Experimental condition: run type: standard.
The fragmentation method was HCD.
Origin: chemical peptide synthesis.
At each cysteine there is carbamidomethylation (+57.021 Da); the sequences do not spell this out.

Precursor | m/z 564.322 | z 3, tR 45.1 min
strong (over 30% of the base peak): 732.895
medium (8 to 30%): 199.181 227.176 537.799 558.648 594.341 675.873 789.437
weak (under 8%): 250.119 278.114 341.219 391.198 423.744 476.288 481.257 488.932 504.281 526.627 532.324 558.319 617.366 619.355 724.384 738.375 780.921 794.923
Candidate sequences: {"LLNYLLDNLSGTAKR": 0.99}
Calculated mass: 1689.9414 Da; Share of listed intensity explained: 99%; Bonds covered: 9 of 14
Fragment ions: a2 (199.18); b2 (227.18); int NY-CO (250.12); int NY (278.11); b3 (341.22); int LNY (391.20); y8^2 (423.74); a4 (476.29); y9^2 (481.26); y13^3 (488.93); b4 (504.28); y14^3 (526.63); y5 (532.32); y10^2 (537.80); p-H2O^3 (558.32); p-NH3^3 (558.65); y11^2 (594.34); b5 (617.37); y6 (619.36); y12^2 (675.87); y13-NH3^2 (724.38); y13^2 (732.90); y14-NH3^2 (780.92); y14^2 (789.44)